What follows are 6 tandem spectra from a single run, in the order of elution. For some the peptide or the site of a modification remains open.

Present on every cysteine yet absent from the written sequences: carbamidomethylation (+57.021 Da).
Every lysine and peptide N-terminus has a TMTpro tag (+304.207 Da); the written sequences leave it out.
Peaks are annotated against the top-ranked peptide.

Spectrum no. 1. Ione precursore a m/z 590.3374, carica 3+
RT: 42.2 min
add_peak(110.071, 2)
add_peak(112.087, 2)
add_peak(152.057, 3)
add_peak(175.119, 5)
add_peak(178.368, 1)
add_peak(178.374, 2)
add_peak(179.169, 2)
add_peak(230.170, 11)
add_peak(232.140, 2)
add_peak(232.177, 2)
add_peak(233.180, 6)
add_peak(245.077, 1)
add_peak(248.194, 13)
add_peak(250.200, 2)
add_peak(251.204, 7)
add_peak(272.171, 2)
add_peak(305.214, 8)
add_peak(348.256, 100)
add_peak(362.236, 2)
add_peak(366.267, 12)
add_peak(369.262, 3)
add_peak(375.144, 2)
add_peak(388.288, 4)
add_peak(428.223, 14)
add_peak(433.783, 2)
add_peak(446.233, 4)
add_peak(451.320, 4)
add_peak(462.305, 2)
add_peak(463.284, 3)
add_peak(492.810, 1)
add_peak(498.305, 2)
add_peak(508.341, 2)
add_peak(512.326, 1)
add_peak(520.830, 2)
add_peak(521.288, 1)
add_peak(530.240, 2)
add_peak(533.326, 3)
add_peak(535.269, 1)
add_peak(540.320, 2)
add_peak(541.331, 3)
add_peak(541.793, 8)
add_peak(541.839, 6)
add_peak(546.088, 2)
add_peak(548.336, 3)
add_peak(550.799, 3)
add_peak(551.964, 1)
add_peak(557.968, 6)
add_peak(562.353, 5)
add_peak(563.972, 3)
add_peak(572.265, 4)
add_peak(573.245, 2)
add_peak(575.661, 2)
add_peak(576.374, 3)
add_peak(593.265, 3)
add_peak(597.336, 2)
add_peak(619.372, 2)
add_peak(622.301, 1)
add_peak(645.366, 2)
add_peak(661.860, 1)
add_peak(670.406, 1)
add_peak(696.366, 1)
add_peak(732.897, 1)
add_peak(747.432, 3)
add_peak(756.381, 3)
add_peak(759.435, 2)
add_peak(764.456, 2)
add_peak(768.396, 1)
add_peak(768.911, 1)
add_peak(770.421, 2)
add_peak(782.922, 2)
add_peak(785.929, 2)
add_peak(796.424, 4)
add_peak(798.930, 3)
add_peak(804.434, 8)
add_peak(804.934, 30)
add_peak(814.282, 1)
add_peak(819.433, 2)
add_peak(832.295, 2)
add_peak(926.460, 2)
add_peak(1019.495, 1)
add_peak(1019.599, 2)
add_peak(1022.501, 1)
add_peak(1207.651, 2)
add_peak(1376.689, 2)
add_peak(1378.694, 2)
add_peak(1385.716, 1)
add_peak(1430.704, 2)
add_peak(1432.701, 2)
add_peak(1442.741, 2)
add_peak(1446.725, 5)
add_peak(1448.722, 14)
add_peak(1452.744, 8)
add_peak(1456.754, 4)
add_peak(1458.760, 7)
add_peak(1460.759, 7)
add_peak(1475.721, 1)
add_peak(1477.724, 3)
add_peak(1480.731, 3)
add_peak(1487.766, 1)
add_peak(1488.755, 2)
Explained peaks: y1 at 175.119; y2 at 232.140; y8 at 1207.651; b1 at 362.236; b2 at 463.284; b3 at 562.353; b4 at 619.372; b5 at 747.432; y3-17 at 375.144; y5-18 at 572.265; y5-17 at 573.245; R-17 immonium at 112.087; cleaved tag at 305.214
Ranked matches:
1) GTVGQKPTCGR [0.90]
Intensity explained: 9%; Taxon: Mus musculus; Order not shown by the fragments: K6-C9

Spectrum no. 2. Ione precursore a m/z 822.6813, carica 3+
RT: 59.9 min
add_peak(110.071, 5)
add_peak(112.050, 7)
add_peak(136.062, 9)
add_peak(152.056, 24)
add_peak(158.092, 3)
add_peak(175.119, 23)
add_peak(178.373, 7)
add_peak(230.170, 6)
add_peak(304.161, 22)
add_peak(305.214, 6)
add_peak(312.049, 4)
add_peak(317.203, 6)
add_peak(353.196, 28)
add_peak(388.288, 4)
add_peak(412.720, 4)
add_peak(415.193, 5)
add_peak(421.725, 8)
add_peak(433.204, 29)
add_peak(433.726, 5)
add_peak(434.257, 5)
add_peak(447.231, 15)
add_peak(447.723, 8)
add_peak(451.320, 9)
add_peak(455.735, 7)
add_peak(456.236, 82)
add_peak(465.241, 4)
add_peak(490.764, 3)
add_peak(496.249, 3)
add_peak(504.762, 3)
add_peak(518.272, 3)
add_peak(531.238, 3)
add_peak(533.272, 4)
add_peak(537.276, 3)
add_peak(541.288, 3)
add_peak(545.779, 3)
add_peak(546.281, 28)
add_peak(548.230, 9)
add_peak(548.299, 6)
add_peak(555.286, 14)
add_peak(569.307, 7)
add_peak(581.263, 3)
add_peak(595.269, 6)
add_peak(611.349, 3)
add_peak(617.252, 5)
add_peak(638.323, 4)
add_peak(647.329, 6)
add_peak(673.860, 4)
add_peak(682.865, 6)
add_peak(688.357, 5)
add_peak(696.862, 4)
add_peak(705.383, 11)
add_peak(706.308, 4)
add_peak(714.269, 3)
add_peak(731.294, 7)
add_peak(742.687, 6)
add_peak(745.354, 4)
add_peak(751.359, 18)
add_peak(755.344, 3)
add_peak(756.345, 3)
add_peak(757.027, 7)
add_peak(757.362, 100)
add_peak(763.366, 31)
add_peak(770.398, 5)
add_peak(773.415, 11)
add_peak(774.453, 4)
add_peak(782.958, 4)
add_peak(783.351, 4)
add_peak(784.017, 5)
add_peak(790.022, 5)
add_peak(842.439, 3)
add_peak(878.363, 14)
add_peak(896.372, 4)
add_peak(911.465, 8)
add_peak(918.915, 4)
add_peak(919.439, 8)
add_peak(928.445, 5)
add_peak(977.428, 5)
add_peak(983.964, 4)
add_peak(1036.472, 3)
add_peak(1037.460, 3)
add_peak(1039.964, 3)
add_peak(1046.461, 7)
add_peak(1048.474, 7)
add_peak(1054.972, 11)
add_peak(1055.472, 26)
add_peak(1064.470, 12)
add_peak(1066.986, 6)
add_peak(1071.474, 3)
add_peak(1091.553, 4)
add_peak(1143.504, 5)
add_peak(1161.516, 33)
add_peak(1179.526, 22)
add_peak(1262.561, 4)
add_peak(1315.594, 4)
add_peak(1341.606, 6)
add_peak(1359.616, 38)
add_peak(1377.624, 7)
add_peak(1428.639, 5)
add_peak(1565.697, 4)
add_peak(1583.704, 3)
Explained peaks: y1 at 175.119; y2 at 304.161; y3 at 433.204; y4 at 548.230; b1 at 434.257; b3 at 705.383; b3^2 at 353.196; b4 at 842.439; b4^2 at 421.725; y1-17 at 158.092; y3-18 at 415.193; y5-98 at 617.252; y6-98 at 731.294; y7-98 at 878.363; y8-98 at 977.428; y9-98 at 1064.470; y10-98 at 1161.516; y10-98^2 at 581.263; y11-98 at 1262.561; y12-98 at 1359.616; b3-17 at 688.357; b4-18^2 at 412.720; b5-98 at 911.465; b5-98^2 at 456.236; b6-98^2 at 504.762; b7-98^2 at 555.286; b7-18^2 at 595.269; b9-98^2 at 647.329; b10-98^2 at 696.862; b11-98^2 at 770.398; precursor-98^3 at 790.022; H immonium at 110.071; cleaved tag at 305.214
Ranked matches:
1) ERDHS(ph)PTPSVFNS(ph)DEER [0.99]
Intensity explained: 43%; Taxon: Mus musculus; Order not shown by the fragments: R2-D3, S5-S13

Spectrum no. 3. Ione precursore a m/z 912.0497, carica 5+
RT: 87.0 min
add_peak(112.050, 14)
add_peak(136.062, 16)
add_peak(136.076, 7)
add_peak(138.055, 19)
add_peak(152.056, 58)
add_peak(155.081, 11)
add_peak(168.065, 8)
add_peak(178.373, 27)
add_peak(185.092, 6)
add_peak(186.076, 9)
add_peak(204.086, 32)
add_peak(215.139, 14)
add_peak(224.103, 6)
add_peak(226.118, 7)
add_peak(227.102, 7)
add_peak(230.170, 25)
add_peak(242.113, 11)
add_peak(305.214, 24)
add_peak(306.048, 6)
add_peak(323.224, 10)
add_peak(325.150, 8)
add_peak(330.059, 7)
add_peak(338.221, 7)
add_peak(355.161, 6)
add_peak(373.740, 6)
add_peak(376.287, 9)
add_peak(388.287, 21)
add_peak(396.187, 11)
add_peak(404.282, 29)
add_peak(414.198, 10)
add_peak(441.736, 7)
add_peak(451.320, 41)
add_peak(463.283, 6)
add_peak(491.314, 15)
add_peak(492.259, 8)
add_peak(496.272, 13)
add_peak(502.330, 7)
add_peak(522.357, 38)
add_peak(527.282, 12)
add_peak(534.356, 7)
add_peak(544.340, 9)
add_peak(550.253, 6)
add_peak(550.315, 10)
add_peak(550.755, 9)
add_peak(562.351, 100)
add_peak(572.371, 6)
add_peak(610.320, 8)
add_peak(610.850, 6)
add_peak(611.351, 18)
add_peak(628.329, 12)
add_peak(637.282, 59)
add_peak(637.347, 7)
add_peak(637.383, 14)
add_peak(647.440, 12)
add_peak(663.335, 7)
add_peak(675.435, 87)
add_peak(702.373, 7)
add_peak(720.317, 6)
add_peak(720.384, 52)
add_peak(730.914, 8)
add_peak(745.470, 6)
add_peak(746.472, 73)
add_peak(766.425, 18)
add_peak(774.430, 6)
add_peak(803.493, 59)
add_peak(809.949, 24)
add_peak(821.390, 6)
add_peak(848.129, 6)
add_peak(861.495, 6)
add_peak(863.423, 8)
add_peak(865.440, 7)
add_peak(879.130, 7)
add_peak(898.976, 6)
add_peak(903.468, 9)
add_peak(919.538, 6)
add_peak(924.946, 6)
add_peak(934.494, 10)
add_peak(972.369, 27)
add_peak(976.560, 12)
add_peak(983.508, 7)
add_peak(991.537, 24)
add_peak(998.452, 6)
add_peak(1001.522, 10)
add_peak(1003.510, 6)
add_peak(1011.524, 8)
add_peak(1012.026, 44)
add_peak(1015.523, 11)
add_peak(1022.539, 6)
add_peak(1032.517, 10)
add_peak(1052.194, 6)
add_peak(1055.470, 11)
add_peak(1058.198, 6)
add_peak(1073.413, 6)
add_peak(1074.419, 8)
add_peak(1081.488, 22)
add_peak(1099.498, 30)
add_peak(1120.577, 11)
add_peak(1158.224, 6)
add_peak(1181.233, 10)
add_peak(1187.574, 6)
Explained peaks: y1 at 451.320; y2 at 522.357; y3 at 637.383; y4 at 766.425; y6 at 991.537; y6^2 at 496.272; y7 at 1120.577; y10^2 at 898.976; y12^2 at 1012.026; y14^3 at 848.129; y19^3 at 1058.198; b1 at 404.282; b2 at 491.314; b3 at 562.351; b4 at 675.435; b5 at 746.472; b6 at 803.493; y12-17^2 at 1003.510; b3-18 at 544.340; a1 at 376.287; a3 at 534.356; a4 at 647.440; int(AGP) at 226.118; int(EPQ) at 355.161; int(PEKED) at 903.468; int(PEKEDE) at 1032.517; cleaved tag at 305.214
Ranked matches:
1) VSALAGPS(ph)SDDENEEESKPEKEDEPQEDAK [0.40]
2) VSALAGPSS(ph)DDENEEESKPEKEDEPQEDAK [0.40]
3) VSALAGPSSDDENEEES(ph)KPEKEDEPQEDAK [0.15]
Positional isomers that this scan does not fully resolve.
Taxon: Mus musculus

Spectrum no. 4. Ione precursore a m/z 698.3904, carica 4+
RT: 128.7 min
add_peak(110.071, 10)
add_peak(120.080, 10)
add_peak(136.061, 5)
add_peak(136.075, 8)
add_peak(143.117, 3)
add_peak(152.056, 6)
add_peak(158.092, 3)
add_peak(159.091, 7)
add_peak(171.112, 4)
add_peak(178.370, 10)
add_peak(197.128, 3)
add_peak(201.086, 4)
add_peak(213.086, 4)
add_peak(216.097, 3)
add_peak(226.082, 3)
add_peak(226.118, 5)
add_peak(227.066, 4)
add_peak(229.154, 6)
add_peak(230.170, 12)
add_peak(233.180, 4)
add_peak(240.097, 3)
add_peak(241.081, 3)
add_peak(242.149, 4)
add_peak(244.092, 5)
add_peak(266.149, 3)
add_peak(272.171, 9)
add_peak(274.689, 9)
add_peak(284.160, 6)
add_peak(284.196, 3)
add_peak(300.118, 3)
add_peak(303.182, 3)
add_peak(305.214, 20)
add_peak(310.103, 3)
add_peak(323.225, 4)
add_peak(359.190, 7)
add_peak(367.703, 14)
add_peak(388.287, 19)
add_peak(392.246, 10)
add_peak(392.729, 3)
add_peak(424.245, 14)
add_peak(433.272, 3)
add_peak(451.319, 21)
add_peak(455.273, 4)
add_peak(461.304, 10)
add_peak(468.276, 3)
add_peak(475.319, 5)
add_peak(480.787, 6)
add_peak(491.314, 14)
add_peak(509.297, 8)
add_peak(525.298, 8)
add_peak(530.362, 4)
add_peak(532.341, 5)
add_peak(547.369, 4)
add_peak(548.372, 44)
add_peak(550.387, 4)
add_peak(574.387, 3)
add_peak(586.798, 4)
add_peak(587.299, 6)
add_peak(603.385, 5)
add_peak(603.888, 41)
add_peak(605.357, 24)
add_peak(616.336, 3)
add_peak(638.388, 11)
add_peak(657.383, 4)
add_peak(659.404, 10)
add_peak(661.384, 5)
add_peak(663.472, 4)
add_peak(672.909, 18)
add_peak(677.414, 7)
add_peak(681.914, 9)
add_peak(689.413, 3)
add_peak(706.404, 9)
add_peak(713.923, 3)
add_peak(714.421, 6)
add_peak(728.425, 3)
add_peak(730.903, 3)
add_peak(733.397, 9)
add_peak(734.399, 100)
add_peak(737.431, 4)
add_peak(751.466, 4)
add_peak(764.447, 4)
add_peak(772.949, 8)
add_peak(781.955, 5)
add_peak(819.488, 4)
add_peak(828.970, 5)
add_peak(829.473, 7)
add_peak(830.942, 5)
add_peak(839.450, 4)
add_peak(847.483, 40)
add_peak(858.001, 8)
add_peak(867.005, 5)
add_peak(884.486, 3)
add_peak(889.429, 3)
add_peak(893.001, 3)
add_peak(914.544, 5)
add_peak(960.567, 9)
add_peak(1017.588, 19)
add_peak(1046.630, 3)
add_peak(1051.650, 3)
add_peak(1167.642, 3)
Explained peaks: y1 at 451.319; y2 at 548.372; y2^2 at 274.689; y3 at 677.414; y5^2 at 603.888; y7^2 at 730.903; y9^2 at 830.942; b1 at 392.246; b2 at 491.314; b3 at 605.357; b4 at 734.399; b5 at 847.483; b6 at 960.567; b7 at 1017.588; y2-18 at 530.362; y3-18 at 659.404; y7-98^2 at 681.914; y9-98^2 at 781.955; y11-98^2 at 867.005; b5-18 at 829.473; a4 at 706.404; a5 at 819.488; int(LG-28) at 143.117; int(LG) at 171.112; int(AE) at 201.086; int(NE-28) at 216.097; int(NE-18) at 226.082; int(GLA) at 242.149; int(NE) at 244.092; int(ILG) at 284.196; cleaved tag at 305.214
Ranked matches:
1) SVNEILGLAESS(ph)PKEPK [0.90]
2) SVNEILGLAES(ph)SPKEPK [0.10]
Positional isomers that this scan does not fully resolve.
Intensity explained: 53%; Taxon: Mus musculus; Order not shown by the fragments: A9-E10, S11-S12, P13-K14

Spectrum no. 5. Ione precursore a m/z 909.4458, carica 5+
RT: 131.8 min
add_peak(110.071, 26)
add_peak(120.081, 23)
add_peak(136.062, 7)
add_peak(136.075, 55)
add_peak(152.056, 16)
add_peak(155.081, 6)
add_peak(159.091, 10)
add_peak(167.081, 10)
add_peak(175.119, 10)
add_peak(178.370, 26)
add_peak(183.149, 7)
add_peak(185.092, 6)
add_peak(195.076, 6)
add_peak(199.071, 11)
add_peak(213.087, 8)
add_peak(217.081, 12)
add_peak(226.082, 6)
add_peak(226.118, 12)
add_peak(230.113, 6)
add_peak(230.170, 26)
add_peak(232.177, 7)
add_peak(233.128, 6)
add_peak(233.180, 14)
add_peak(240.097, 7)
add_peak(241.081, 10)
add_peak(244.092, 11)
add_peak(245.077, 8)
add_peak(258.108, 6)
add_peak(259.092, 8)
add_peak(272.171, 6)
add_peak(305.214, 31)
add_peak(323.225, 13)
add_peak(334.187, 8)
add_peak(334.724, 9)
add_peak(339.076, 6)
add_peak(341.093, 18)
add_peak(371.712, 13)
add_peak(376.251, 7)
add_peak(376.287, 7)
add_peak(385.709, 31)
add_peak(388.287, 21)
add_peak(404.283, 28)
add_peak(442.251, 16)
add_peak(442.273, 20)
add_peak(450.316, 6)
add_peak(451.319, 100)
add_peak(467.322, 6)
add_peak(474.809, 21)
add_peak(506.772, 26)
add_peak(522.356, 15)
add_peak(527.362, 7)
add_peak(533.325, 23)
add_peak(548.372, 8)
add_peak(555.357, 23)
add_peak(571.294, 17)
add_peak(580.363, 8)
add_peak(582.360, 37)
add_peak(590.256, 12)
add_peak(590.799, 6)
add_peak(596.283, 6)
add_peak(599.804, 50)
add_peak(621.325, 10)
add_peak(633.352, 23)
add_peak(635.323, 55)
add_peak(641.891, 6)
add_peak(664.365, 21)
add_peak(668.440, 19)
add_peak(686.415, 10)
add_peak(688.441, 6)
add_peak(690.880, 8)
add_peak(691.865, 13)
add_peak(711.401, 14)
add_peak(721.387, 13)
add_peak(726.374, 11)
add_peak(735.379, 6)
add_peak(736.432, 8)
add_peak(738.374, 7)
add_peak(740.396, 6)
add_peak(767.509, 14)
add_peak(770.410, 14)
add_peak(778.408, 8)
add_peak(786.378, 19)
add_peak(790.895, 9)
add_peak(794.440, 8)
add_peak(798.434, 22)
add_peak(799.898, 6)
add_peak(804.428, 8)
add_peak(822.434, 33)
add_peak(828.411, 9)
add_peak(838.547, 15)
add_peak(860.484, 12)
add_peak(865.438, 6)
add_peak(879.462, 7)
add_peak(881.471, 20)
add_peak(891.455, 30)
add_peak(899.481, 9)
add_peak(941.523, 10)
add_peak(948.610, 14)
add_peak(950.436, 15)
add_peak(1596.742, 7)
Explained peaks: y1 at 451.319; y2 at 582.360; y3 at 711.401; y4 at 798.434; y5 at 899.481; b4 at 633.352; b5 at 770.410; b5^2 at 385.709; b6^2 at 442.251; b7^2 at 506.772; b8^2 at 571.294; b9^2 at 599.804; b10^2 at 635.323; b11^2 at 691.865; b12^2 at 735.379; b13^2 at 799.898; b14^2 at 828.411; y5-18 at 881.471; b9-18^2 at 590.799; b12-18^2 at 726.374; b13-18^2 at 790.895; int(EGA-18) at 240.097; int(EGA) at 258.108; H immonium at 110.071; cleaved tag at 305.214
Ranked matches:
1) GVGDHLEEGALSEGPGVELLRVDS(ph)TEEINEQTSEMK [0.50]
2) GVGDHLEEGALSEGPGVELLRVDST(ph)EEINEQTSEMK [0.20]
3) GVGDHLEEGALSEGPGVELLRVDSTEEINEQT(ph)SEMK [0.10]
4) GVGDHLEEGALS(ph)EGPGVELLRVDSTEEINEQTSEMK [0.05]
Positional isomers that this scan does not fully resolve.
Taxon: Mus musculus

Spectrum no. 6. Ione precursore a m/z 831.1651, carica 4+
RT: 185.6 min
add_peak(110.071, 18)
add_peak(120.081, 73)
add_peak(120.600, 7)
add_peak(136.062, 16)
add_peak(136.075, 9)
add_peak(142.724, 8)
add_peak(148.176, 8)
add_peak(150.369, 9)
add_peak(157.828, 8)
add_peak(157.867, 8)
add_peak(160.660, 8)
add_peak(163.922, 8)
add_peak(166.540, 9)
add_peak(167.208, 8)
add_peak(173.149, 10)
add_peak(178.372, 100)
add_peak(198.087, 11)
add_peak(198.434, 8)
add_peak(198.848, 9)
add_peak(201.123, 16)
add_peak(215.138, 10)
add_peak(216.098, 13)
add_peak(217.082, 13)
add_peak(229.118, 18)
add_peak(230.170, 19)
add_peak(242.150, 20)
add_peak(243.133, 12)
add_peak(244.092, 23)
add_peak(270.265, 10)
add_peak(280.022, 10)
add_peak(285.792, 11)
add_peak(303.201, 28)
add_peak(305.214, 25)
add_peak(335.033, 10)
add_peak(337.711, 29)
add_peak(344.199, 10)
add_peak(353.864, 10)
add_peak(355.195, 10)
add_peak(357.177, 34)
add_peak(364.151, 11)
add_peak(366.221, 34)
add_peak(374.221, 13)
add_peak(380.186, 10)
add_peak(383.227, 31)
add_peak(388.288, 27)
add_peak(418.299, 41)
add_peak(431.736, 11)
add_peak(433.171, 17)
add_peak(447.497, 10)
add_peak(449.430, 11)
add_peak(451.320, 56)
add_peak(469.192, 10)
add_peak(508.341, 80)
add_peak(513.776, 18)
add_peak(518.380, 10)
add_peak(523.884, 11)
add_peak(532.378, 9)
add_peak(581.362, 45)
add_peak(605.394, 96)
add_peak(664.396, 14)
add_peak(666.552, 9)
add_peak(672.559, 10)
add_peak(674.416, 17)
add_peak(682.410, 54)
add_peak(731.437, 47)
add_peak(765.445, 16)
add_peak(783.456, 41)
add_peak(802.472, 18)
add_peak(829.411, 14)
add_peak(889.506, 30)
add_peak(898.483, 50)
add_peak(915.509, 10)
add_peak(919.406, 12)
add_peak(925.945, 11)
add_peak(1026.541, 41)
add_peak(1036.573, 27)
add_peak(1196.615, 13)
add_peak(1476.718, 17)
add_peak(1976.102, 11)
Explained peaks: y1 at 451.320; y2 at 508.341; y3 at 605.394; y3^2 at 303.201; y5 at 829.411; b1 at 418.299; b2 at 581.362; b3 at 682.410; b4 at 783.456; b5 at 898.483; b6 at 1026.541; b10 at 1476.718; y4-98 at 674.416; y4-98^2 at 337.711; y5-98 at 731.437; y5-98^2 at 366.221; y6-98 at 802.472; y7-98 at 889.506; y8-98 at 1036.573; b3-18 at 664.396; b4-18 at 765.445; b8-18 at 1196.615; int(QS-18) at 198.087; int(DI-28) at 201.123; int(LE-28) at 215.138; int(QS) at 216.098; int(TD) at 217.082; int(DI) at 229.118; int(LQ) at 242.150; int(LE) at 243.133; int(DQ) at 244.092; int(LQD) at 357.177; int(TFD) at 364.151; F immonium at 120.081; Y immonium at 136.075; cleaved tag at 305.214
Ranked matches:
1) LYTTDQSTFDILQDLEFSAGS(ph)PGK [0.99]
Intensity explained: 65%; Taxon: Mus musculus; Order not shown by the fragments: S7-D10, I11-A19, G20-S21

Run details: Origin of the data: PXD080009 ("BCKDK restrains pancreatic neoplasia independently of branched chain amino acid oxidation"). Organism: Mus musculus. Experimental condition: material: pancreas tissue; extract: phosphopeptide enrichment (Fe-NTA). Digestion enzyme: trypsin. Setup: Orbitrap Fusion Lumos, HCD.